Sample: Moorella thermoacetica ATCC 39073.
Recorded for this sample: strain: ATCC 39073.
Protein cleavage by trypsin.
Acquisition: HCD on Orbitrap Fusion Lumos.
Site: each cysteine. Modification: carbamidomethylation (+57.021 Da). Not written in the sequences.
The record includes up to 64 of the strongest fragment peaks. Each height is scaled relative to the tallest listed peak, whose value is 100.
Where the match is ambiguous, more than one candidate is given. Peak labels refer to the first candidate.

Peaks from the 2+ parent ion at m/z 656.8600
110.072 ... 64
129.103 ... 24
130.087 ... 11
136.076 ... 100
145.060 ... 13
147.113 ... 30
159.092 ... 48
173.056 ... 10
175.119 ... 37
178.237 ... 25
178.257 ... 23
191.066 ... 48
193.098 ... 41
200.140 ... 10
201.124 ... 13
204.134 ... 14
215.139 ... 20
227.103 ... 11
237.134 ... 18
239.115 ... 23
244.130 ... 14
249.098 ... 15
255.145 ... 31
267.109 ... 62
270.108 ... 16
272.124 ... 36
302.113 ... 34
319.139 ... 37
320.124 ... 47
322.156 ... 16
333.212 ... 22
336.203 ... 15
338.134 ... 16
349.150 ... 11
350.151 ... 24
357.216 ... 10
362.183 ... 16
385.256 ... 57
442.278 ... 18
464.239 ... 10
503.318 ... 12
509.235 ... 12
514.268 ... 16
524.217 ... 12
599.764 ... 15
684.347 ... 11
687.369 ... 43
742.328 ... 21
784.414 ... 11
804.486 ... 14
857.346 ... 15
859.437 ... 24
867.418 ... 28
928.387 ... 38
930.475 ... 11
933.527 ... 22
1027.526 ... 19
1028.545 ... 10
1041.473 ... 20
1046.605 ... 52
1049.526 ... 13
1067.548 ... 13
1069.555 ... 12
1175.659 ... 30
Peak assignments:
147.113 → y1
333.212 → y3
503.318 → y5
804.486 → y8
933.527 → y9
1046.605 → y10
1175.659 → y11
267.109 → b2
509.235 → b4
867.418 → b8
1067.548 → b10
129.103 → y1-H2O
130.087 → y1-NH3
249.098 → b2-H2O
362.183 → b3-H2O
1049.526 → b10-H2O
239.115 → a2
357.216 → GISV internal
110.072 → imm. H
Interpretation: HELESTLGISVK
Estimated confidence: 99%
Modified residues: none; Monoisotopic mass: 1311.7034 Da; Precursor mass error: +1.5 ppm; Bond coverage: 9 of 11; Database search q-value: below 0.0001; Residues the ladder does not order: S5-L7